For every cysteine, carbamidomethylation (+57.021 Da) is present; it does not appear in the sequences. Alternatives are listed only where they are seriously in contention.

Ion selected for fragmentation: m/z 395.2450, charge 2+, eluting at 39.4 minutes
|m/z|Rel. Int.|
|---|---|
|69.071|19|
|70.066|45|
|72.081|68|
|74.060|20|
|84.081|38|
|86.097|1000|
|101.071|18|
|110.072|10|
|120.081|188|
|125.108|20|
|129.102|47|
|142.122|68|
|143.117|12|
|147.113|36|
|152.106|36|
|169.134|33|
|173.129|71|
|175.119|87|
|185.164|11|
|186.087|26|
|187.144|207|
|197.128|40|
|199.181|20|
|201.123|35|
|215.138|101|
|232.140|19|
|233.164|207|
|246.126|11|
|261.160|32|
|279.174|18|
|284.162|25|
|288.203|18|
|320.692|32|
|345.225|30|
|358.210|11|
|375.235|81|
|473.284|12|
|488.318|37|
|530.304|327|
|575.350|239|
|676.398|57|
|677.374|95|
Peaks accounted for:
| m/z | ion |
|---|---|
| 86.097 | imm(L/I) |
| 575.350 | y5 |
| 187.144 | a2 |
| 215.138 | b2 |
| 175.119 | y1 |
| 375.235 | y3 |
| 173.129 | internal SL-CO |
| 676.398 | y6 |
| 197.128 | b2-H2O |
| 488.318 | y4 |
| 201.123 | internal SL |
| 284.162 | b3-H2O |
| 74.060 | imm(T) |
| 279.174 | y5-H2O²⁺ |
| 288.203 | y2 |
| 358.210 | y3-NH3 |
Proposed sequence: LTSLSLR, 99%
Chemical formula: C34H64N10O11 | Protein: Uncharacterized protein (A0A7M7QHU2) | Observed mass: 788.475 Da | Order not fixed by the main ion series: none

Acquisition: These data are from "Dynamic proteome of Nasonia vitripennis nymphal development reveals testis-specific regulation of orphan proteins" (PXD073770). The origin of the sample is Nasonia vitripennis. The enzyme used for digestion was trypsin. The instrument was Q Exactive HF.